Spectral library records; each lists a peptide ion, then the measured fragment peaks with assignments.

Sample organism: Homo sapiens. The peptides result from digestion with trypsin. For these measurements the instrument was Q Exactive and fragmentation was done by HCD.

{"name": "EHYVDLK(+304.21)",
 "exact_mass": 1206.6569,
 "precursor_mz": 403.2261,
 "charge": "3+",
 "peaks": [[110.071,0.250,"imm H"],[115.050,0.015],[120.081,0.015],[136.076,0.159,"imm Y"],[138.066,0.013],[155.118,0.031],[156.077,0.039],[161.091,0.013],[166.061,0.066],[173.149,0.022],[175.119,0.014],[176.082,0.090],[179.170,0.014],[182.081,0.018],[183.113,0.043],[187.108,0.014],[194.092,0.031],[194.648,0.020],[201.123,0.076],[204.077,0.041],[221.103,0.347],[226.163,0.017,"y1++"],[230.170,0.065],[231.088,0.022],[232.177,0.026],[233.180,0.039],[235.144,0.042,"YV-CO internal"],[239.113,0.044,"a2+"],[242.121,0.139],[249.098,0.828,"b2-H2O+"],[250.082,0.107],[251.126,0.031],[255.109,0.018],[263.139,0.019,"YV internal"],[267.108,0.725,"b2+"],[272.135,0.016],[273.134,0.051,"HY-CO internal"],[285.157,0.014],[301.129,0.059,"HY internal"],[305.214,0.266,"cleaved tag"],[321.209,0.034],[329.124,0.029],[335.171,0.051],[378.167,0.022,"YVD internal"],[384.166,0.043],[388.287,0.079],[406.298,0.015],[412.161,0.238,"b3-H2O+"],[428.192,0.024],[430.172,0.487,"b3+"],[434.293,0.023,"y1-NH3+"],[450.317,0.049],[451.320,1.000,"y1+"],[483.235,0.038],[498.235,0.019],[511.229,0.038,"b4-H2O+"],[514.263,0.024],[515.225,0.067,"HYVD internal"],[529.240,0.037,"b4+"],[531.288,0.014],[547.285,0.017],[564.404,0.052,"y2+"],[626.256,0.064,"b5-H2O+"],[644.266,0.078,"b5+"]]}
Certainty: probable

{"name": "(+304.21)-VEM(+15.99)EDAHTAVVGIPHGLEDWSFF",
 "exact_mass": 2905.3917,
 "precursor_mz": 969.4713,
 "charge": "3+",
 "peaks": [[110.072,1.000,"imm H"],[120.081,0.471,"imm F"],[143.118,0.045,"AV-CO internal"],[159.092,0.116,"imm W"],[166.061,0.068],[166.086,0.055,"y1+"],[171.113,0.048,"AV internal"],[181.108,0.053,"AH-CO internal"],[195.088,0.046,"HG internal"],[207.113,0.111,"SF-CO internal"],[207.124,0.156,"PH-CO internal"],[209.103,0.080,"AH internal"],[221.103,0.040,"HT-H2O internal"],[235.108,0.038,"SF internal"],[235.119,0.360,"PH internal"],[239.114,0.056,"HT internal"],[292.140,0.167,"PHG internal"],[305.214,0.048,"cleaved tag"],[310.151,0.053,"AHT internal"],[313.154,0.054,"y2+"],[376.288,0.075,"a1+"],[377.229,0.048],[404.283,0.194,"b1+"],[405.225,0.104,"GIPH internal"],[520.770,0.060],[533.325,0.162,"b2+"],[534.267,0.094,"PHGLE internal"],[534.768,0.120],[552.240,0.071],[552.769,0.156],[562.225,0.087],[563.280,0.053],[566.766,0.174,"b7++"],[576.286,0.133],[585.292,0.128],[594.287,0.052],[595.279,0.073],[597.807,0.041],[598.795,0.041],[603.291,0.059],[608.285,0.189,"b8-H2O++"],[611.804,0.136],[616.362,0.039,"b3-CH4SO+"],[617.290,0.178,"b8++"],[620.809,0.114],[630.796,0.046],[631.282,0.082],[643.803,0.179,"b9-H2O++"],[649.293,0.223,"PHGLED internal"],[652.809,0.158,"b9++"],[670.344,0.079],[680.361,0.043,"b3+"],[702.344,0.087,"b10++"],[739.383,0.039],[748.389,0.052],[780.389,0.093,"b12++"],[807.381,0.054],[835.374,0.059],[860.432,0.280,"b5-CH4SO+"],[922.404,0.045],[924.430,0.186,"b5+"],[931.469,0.237,"b6-CH4SO+"],[995.467,0.216,"b6+"],[1234.552,0.078,"y10+"]]}
Certainty: secure

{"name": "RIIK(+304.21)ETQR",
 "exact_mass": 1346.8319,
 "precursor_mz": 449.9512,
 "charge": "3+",
 "peaks": [[101.071,0.123,"imm Q"],[110.072,0.242],[112.087,0.569,"imm R-NH3"],[113.071,0.133],[115.087,0.248],[116.071,0.212],[136.076,0.110],[140.082,0.156],[157.108,0.258,"y1-H2O+"],[158.093,0.250,"y1-NH3+"],[175.119,1.000,"y1+"],[183.149,0.294],[210.160,0.128],[211.144,0.102],[225.171,0.690],[226.119,0.067],[227.103,0.067],[230.114,0.094],[242.198,0.113,"a2+"],[253.166,0.268,"b2-NH3+"],[270.193,0.116,"b2+"],[286.151,0.103,"y2-NH3+"],[303.178,0.117,"y2+"],[305.214,0.078,"cleaved tag"],[337.023,0.161],[355.282,0.164,"a3+"],[383.276,0.167,"b3+"],[393.086,0.161],[394.296,0.081],[400.304,0.119],[404.225,0.378,"y3+"],[408.293,0.152,"b4++"],[408.698,0.065],[444.277,0.114,"precursor-NH3+++"],[458.818,0.112],[472.815,0.161,"b5++"],[483.790,0.067],[533.268,0.166,"y4+"],[539.831,0.097,"y6++"],[540.332,0.103,"y6++ isotope"],[551.329,0.088],[559.840,0.069],[566.338,0.068],[578.835,0.112],[579.336,0.181],[585.841,0.251],[586.848,0.325],[587.349,0.436],[594.354,0.313],[595.360,0.468],[595.861,0.511],[596.362,0.639],[596.863,0.698],[609.860,0.081],[760.505,0.087],[918.514,0.084],[921.529,0.064],[922.528,0.070],[923.533,0.082],[1016.592,0.081],[1017.598,0.114],[1033.615,0.072],[1034.621,0.108],[1035.623,0.118]]}
Certainty: secure